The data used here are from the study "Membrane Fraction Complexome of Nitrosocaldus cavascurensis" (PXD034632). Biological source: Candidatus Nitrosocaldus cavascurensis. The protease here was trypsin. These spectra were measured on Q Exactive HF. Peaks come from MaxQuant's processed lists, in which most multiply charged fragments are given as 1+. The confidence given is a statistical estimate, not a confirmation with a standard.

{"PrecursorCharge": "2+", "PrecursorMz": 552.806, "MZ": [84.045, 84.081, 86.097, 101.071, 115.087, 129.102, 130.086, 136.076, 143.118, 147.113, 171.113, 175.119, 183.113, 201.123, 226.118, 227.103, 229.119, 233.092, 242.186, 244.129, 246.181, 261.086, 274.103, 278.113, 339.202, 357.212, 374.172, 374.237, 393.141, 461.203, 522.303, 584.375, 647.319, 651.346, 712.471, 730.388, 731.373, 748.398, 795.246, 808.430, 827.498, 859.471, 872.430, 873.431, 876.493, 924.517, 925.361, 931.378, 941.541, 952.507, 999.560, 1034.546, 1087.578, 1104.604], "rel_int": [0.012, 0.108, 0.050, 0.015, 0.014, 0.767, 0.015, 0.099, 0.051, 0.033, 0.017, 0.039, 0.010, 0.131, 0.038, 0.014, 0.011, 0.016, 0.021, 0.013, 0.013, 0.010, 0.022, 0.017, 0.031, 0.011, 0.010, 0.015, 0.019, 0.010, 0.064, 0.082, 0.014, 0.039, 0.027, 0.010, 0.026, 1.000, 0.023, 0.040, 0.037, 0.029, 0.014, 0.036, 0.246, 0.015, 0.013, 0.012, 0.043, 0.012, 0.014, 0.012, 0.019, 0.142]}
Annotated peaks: imm. Q-NH3 (84.045); imm. K-NH3 (84.081); imm. L/I (86.097); imm. Q (101.071); y(1)-H2O (129.102); y(1)-NH3 (130.086); imm. Y (136.076); y(1) (147.113); y(2) (246.181); b(2)-NH3 (261.086); b(2) (278.113); y(3)-NH3 (357.212); y(3) (374.237); b(3) (393.141); y(5) (584.375); y(6) (712.471); b(6) (731.373); y(7) (827.498); y(8)-NH3 (924.517); y(8) (941.541); precursor (1104.604)
ID: YNDKPIQVK, 90%
Theoretical neutral mass: 1103.5975 Da; Share of listed intensity explained: 43%; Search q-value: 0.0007; From protein: Peptide/opine/nickel ABC uptake transporter, substrate-binding protein (NCAV_0776, A0A2K5AQR5); Protein positions: 199-207; Protein's organism: Candidatus Nitrosocaldus; Neutral mass: 1103.597 Da; Peptide ends: one end was not made by the enzyme; Residues the ladder does not order: P5-I6